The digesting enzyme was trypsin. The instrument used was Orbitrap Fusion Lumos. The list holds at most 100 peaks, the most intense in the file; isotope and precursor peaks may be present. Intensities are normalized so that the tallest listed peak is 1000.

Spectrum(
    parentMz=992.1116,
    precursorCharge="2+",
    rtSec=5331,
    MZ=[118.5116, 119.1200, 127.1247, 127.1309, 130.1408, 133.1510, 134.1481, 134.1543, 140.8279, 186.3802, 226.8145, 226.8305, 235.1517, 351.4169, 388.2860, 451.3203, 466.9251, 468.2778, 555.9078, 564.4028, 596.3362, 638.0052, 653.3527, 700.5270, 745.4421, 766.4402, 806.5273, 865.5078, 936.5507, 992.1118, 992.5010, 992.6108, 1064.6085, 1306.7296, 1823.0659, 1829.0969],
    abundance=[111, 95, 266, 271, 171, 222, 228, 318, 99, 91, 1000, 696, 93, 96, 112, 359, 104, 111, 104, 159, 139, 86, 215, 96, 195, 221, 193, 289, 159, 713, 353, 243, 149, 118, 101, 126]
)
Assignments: y1 +K(+304.21) (451.3203); y2 +L (564.4028); y4 +EL (806.5273); b1 +(+304.21)-Y (468.2778); b2 +Q (596.3362); b3 +G (653.3527); b4 +L (766.4402); b5 +V (865.5078); b6 +A (936.5507); b7 +Q (1064.6085); b9 +IE (1306.7296); precursor(2+) (992.1118); tag reporter (127.1247); tag reporter (127.1309); tag reporter (130.1408); tag reporter (133.1510); tag reporter (134.1481); tag reporter (134.1543); precursor(2+) 13C (992.6108)
Peptide call: (+304.21)-YQGLVAQIELLK(+304.21)
P(correct): 99%
PTMs: a TMTpro tag on the N-terminus and a TMTpro tag on K12 | Backbone bonds with an ion: 11 of 11 | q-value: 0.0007 | Precursor neutral mass: 1982.209 Da